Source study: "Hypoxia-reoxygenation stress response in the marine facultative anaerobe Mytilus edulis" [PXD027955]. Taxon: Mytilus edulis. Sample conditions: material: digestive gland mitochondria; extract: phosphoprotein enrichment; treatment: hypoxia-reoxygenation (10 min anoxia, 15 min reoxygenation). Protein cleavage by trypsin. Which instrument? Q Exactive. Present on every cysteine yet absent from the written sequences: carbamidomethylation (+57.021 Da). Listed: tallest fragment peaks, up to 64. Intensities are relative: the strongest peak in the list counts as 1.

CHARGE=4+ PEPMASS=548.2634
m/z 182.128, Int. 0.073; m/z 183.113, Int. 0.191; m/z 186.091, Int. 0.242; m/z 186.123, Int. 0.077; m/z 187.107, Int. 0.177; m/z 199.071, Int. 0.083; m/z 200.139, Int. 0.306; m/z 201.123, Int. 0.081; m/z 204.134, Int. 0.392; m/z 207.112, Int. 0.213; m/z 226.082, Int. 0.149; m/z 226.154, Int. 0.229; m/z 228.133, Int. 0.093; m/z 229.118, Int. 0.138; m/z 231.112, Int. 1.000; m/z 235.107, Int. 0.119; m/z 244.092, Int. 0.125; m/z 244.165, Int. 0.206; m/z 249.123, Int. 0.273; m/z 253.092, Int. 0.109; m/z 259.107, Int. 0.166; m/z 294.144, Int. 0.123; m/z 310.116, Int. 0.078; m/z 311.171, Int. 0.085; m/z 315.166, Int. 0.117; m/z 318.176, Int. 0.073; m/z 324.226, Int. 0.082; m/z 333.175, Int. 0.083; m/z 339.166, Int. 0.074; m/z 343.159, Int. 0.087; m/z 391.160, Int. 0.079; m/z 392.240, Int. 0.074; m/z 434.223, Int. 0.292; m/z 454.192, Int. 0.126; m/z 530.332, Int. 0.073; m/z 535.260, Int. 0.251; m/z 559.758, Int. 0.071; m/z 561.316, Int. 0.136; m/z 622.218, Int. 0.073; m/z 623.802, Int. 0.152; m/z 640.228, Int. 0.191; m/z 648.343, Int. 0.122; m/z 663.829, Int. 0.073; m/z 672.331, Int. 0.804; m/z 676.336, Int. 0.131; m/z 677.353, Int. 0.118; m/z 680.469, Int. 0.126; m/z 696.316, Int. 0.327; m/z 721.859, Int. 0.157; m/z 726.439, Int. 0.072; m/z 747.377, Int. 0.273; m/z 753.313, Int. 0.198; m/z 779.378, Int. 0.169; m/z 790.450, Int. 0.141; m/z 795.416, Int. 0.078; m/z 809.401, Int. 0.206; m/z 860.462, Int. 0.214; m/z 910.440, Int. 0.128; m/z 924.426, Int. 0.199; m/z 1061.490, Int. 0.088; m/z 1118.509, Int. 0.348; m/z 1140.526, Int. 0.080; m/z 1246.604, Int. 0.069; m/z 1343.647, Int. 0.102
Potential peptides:
  EFENIDVPKGHDLFDTEGK (0.99)
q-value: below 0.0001
Taxon: Mytilus edulis
Order not shown by the fragments: E1-I5, F14-D15, G18-K19
Interpreted peaks: [(204.134, "y2"), (333.175, "y3"), (434.223, "y4"), (696.316, "y6"), (809.401, "y7"), (924.426, "y8"), (1061.490, "y9"), (1118.509, "y10"), (559.758, "y10^2"), (1246.604, "y11"), (623.802, "y11^2"), (1343.647, "y12"), (672.331, "y12^2"), (721.859, "y13^2"), (779.378, "y14^2"), (186.123, "y2-H2O"), (187.107, "y2-NH3"), (315.166, "y3-H2O"), (259.107, "b2-H2O"), (249.123, "a2"), (310.116, "GHD internal"), (343.159, "NID internal"), (391.160, "FEN internal"), (535.260, "PKGHD internal"), (648.343, "PKGHDL internal")]